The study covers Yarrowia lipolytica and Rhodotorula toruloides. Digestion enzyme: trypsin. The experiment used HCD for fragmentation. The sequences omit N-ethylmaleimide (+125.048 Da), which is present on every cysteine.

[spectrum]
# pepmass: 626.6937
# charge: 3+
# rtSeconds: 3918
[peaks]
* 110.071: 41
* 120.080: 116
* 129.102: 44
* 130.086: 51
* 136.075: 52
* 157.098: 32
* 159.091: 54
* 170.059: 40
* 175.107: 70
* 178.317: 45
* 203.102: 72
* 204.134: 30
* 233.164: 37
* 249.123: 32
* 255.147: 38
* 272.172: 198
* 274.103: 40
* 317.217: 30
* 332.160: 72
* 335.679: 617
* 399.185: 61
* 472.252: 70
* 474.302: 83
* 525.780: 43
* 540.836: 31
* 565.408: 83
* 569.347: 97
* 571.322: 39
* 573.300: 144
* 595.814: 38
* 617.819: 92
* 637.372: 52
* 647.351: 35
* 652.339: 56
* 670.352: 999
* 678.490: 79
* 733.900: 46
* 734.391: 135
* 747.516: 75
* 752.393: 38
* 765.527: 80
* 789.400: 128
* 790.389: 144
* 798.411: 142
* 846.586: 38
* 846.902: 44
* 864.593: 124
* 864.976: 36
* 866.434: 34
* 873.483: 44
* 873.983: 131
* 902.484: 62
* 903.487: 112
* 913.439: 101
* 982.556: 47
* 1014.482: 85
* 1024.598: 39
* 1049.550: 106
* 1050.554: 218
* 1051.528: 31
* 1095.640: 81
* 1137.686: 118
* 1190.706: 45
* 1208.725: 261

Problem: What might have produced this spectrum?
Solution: KPLLIISVTDGAPTAEPR
Est. probability: 99%
Close rivals: -

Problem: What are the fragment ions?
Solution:
- 272.17: y2
- 472.25: y4
- 573.30: y5
- 670.35: y6
- 335.68: y6++
- 798.41: y8
- 913.44: y9
- 1014.48: y10
- 565.41: b5
- 678.49: b6
- 765.53: b7
- 864.59: b8
- 540.84: b10++
- 1137.69: b11
- 569.35: b11++
- 1208.73: b12
- 255.15: y2-NH3
- 652.34: y6-H2O
- 747.52: b7-H2O
- 846.59: b8-H2O
- 1190.71: b12-H2O
- 274.10: TDG internal
- 399.19: PTAE internal
Likely interfering peptide: TTFLDEEVLGK, charge 2, m/z 626.33; its peaks: b2 203.10, y2 204.13, y3 317.22, y7 789.40, y8 902.48, y9 1049.55